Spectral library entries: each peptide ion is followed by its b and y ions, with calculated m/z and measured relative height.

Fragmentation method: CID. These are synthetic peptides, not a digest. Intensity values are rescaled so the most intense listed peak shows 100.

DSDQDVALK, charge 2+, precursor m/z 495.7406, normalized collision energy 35
147.113	15	y_1
203.066	30	b_2
260.197	27	y_2
318.093	10	b_3
331.234	71	y_3
337.198	4	y_6++
394.711	27	y_7++
430.302	21	y_4
438.227	17	y_8++
446.152	17	b_4
545.329	48	y_5
561.179	11	b_5
660.247	29	b_6
673.388	51	y_6
731.284	17	b_7
788.415	100	y_7
844.368	54	b_8
875.447	1	y_8

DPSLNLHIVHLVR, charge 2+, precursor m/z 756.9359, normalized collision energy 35
213.087	1	b_2
274.187	1	y_2
300.119	1	b_3
368.745	1	y_6++
387.271	1	y_3
389.198	1	b_7++
413.203	1	b_4
437.275	1	y_7++
493.817	1	y_8++
524.330	6	y_4
527.246	2	b_5
550.838	2	y_9++
563.804	1	b_10++
607.380	4	y_10++
620.346	1	b_11++
623.399	7	y_5
640.330	3	b_6
650.896	8	y_11++
669.880	1	b_12++
699.422	100	y_12++
736.483	5	y_6
777.389	2	b_7
873.542	11	y_7
890.473	3	b_8
986.626	4	y_8
989.541	3	b_9
1100.669	5	y_9
1126.600	1	b_10
1213.753	1	y_10
1239.684	1	b_11
1300.785	1	y_11
1338.753	2	b_12
1397.838	1	y_12

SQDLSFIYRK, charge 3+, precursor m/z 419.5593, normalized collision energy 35
147.113	1	y_1
216.098	13	b_2
233.642	1	y_3++
290.184	2	y_4++
303.214	1	y_2
331.125	3	b_3
363.719	2	y_5++
407.235	3	y_6++
444.209	1	b_4
463.777	11	y_7++
466.277	5	y_3
521.290	100	y_8++
531.241	1	b_5
555.783	1	b_9++
579.361	2	y_4
585.319	6	y_9++
678.309	1	b_6
726.430	1	y_5
791.393	1	b_7
813.462	1	y_6

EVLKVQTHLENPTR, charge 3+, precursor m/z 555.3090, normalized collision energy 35
175.119	3	y_1
187.113	1	y_3++
229.118	7	b_2
244.135	1	y_4++
276.167	2	y_2
285.186	1	b_5++
342.202	2	b_3
349.216	1	b_6++
365.198	2	y_6++
373.219	12	y_3
399.740	1	b_7++
433.728	15	y_7++
468.269	18	b_8++
470.297	4	b_4
484.251	11	y_8++
487.262	24	y_4
524.811	13	b_9++
548.281	10	y_9++
569.366	2	b_5
589.332	9	b_10++
597.815	70	y_10++
616.305	49	y_5
646.354	9	b_11++
661.862	28	y_11++
697.424	3	b_6
718.404	100	y_12++
729.389	44	y_6
745.404	4	b_13++
767.939	1	y_13++
798.472	4	b_7
866.448	4	y_7
935.531	3	b_8
967.496	3	y_8
1095.554	1	y_9
1177.658	1	b_10
1194.623	1	y_10

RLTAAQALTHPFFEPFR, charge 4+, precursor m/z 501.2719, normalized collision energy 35
175.119	1	y_1
186.124	1	b_3++
210.124	5	y_3++
221.642	1	b_4++
257.161	12	b_5++
270.192	1	b_2
274.645	1	y_4++
321.190	40	b_6++
322.187	3	y_2
348.179	7	y_5++
355.205	1	b_10+++
356.709	48	b_7++
371.240	2	b_3
387.556	1	b_11+++
413.251	18	b_8++
419.240	21	y_3
430.893	10	y_10+++
442.277	29	b_4
454.572	25	y_11+++
463.775	6	b_9++
470.240	6	y_7++
485.602	5	b_13+++
513.314	44	b_5
520.937	3	y_13+++
528.616	8	b_14+++
532.304	4	b_10++
538.769	4	y_8++
544.616	1	y_14+++
548.283	3	y_4
560.967	1	b_15+++
580.830	2	b_11++
589.293	47	y_9++
641.373	17	b_6
645.835	100	y_10++
654.365	4	b_12++
681.354	87	y_11++
695.351	3	y_5
712.410	15	b_7
727.899	9	b_13++
745.383	19	y_12++
780.902	1	y_13++
792.420	7	b_14++
816.420	1	y_14++
825.494	1	b_8
842.420	1	y_6
926.542	1	b_9
939.472	2	y_7
1076.531	1	y_8

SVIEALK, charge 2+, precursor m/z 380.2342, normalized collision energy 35
147.113	1	y_1
187.108	32	b_2
260.197	1	y_2
287.184	3	y_5++
300.192	2	b_3
331.234	1	y_3
336.718	1	y_6++
429.234	1	b_4
460.277	7	y_4
500.271	1	b_5
573.361	100	y_5
613.356	1	b_6
672.429	1	y_6

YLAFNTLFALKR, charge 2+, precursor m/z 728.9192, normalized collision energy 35
277.155	19	b_2
303.214	6	y_2
348.192	16	b_3
374.247	2	y_6++
416.298	10	y_3
424.771	2	y_7++
481.793	8	y_8++
487.335	20	y_4
495.260	2	b_4
555.327	26	y_9++
590.846	100	y_10++
609.303	3	b_5
634.404	39	y_5
641.863	1	b_11++
647.388	17	y_11++
710.351	14	b_6
747.488	25	y_6
823.435	3	b_7
848.535	29	y_7
962.578	56	y_8
970.503	2	b_8
1041.540	2	b_9
1109.647	34	y_9
1154.625	3	b_10
1180.684	49	y_10
1282.719	2	b_11
1293.768	1	y_11

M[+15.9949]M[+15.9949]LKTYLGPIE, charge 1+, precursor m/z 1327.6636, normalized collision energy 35
408.162	3	b_3
415.219	3	y_4
528.303	5	y_5
536.257	6	b_4
637.305	14	b_5
691.366	7	y_6
792.414	11	y_7
800.368	30	b_6
913.452	100	b_7
920.509	23	y_8
970.474	50	b_8
1033.593	30	y_9
1067.526	1	b_9
1180.610	95	b_10
1180.628	95	y_10

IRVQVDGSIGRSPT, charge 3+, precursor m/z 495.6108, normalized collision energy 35
185.134	4	b_3++
217.118	7	y_2
249.163	3	b_4++
259.140	1	y_5++
270.192	2	b_2
298.698	4	b_5++
304.150	3	y_3
315.682	13	y_6++
356.211	5	b_6++
359.198	8	y_7++
369.261	2	b_3
384.722	5	b_7++
387.709	7	y_8++
428.238	23	b_8++
445.222	19	y_9++
460.251	24	y_4
484.780	85	b_9++
494.757	1	y_10++
497.319	1	b_4
513.291	5	b_10++
517.273	100	y_5
591.341	17	b_11++
596.388	6	b_5
630.357	19	y_6
634.857	29	b_12++
683.383	72	b_13++
686.371	9	y_13++
711.415	7	b_6
717.389	4	y_7
768.436	5	b_7
774.410	9	y_8
855.468	9	b_8
889.437	1	y_9
968.552	1	b_9
988.506	1	y_10
1181.675	1	b_11

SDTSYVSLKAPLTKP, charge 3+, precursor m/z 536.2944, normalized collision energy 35
173.110	1	y_3++
203.066	14	b_2
244.166	1	y_2
278.179	7	y_5++
304.114	4	b_3
313.697	4	y_6++
345.213	2	y_3
377.745	2	y_7++
391.146	1	b_4
434.287	3	y_8++
458.297	2	y_4
477.803	12	y_9++
491.248	2	b_9++
526.767	3	b_10++
527.337	14	y_10++
554.209	1	b_5
555.350	10	y_5
575.293	1	b_11++
608.869	26	y_11++
626.387	5	y_6
631.835	1	b_12++
652.385	30	y_12++
653.278	29	b_6
682.359	1	b_13++
702.909	100	y_13++
740.310	1	b_7
746.406	7	b_14++
754.482	1	y_7
760.422	9	y_14++
853.394	1	b_8
867.566	1	y_8
954.598	1	y_9
981.489	1	b_9
1052.526	2	b_10
1053.667	1	y_10
1149.579	1	b_11
1262.663	1	b_12
1363.710	1	b_13

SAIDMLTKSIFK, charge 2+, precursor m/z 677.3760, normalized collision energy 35
272.160	6	b_3
294.181	22	y_2
362.224	1	y_6++
387.187	22	b_4
407.265	7	y_3
418.766	3	y_7++
474.247	2	b_9++
484.286	19	y_8++
494.297	46	y_4
518.228	16	b_5
541.799	73	y_9++
598.341	100	y_10++
604.323	7	b_11++
622.392	27	y_5
631.312	14	b_6
633.860	19	y_11++
723.440	70	y_6
732.360	11	b_7
836.524	62	y_7
860.455	8	b_8
947.487	12	b_9
967.565	50	y_8
1060.571	13	b_10
1082.591	66	y_9
1195.676	11	y_10
1207.639	18	b_11
1266.713	1	y_11